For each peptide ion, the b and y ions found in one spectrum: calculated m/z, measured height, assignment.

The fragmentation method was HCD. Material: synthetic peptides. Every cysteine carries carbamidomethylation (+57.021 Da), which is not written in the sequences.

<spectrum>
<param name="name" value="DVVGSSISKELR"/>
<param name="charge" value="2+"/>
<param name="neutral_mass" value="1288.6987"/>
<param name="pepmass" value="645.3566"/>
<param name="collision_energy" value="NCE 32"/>
<mz>1075.611 1002.510 976.542 919.521 832.489 745.457 632.373 587.843 545.341 545.257 538.309 488.775 460.264 458.225 417.246 416.748 373.232 371.193 314.171 288.203 215.103 175.119</mz>
<intensity>0.370 0.045 1.000 0.262 0.256 0.157 0.321 0.061 0.049 0.011 0.678 0.328 0.096 0.024 0.065 0.035 0.019 0.060 0.103 0.204 0.600 0.090</intensity>
<ann>"y10" "b10" "y9" "y8" "y7" "y6" "y5" "y11++" "y4" "b6" "y10++" "y9++" "y8++" "b5" "y3" "y7++" "y6++" "b4" "b3" "y2" "b2" "y1"</ann>
</spectrum>

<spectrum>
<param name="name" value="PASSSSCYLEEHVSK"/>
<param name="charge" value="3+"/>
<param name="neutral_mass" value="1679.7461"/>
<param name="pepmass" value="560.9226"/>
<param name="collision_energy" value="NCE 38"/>
<mz>1251.567 1164.535 1004.505 841.441 840.319 728.357 677.256 599.315 582.771 517.225 470.272 430.193 421.224 364.682 343.161 333.213 300.161 256.129 234.145 169.097 147.113</mz>
<intensity>0.061 0.126 0.349 1.000 0.091 0.964 0.231 0.590 0.063 0.141 0.618 0.215 0.090 0.052 0.324 0.439 0.094 0.498 0.900 0.801 0.567</intensity>
<ann>"y10" "y9" "y8" "y7" "b8" "y6" "b7" "y5" "y9++" "b6" "y4" "b5" "y7++" "y6++" "b4" "y3" "y5++" "b3" "y2" "b2" "y1"</ann>
</spectrum>

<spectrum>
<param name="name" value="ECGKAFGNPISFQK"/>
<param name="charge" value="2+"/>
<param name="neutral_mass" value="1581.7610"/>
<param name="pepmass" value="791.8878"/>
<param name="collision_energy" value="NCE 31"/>
<mz>1436.663 1308.604 1293.695 1236.674 1161.536 1108.579 1074.504 1037.542 961.420 890.473 864.367 833.452 750.324 727.366 719.409 718.835 693.302 647.351 622.356 618.840 546.234 537.755 509.272 481.213 475.197 432.687 422.240 347.102 290.081 275.171 147.113</mz>
<intensity>0.043 0.052 0.187 0.040 0.054 0.750 0.116 0.613 0.022 0.581 0.239 0.147 0.051 0.256 0.916 0.043 0.202 0.274 0.054 0.111 0.350 0.016 1.000 0.065 0.129 0.037 0.438 0.105 0.346 0.381 0.321</intensity>
<ann>"b13" "b12" "y12" "y11" "b11" "y10" "b10" "y9" "b9" "y8" "b8" "y7" "b7" "y13++" "y6" "b13++" "b6" "y12++" "y5" "y11++" "b5" "b10++" "y4" "b9++" "b4" "b8++" "y3" "b3" "b2" "y2" "y1"</ann>
</spectrum>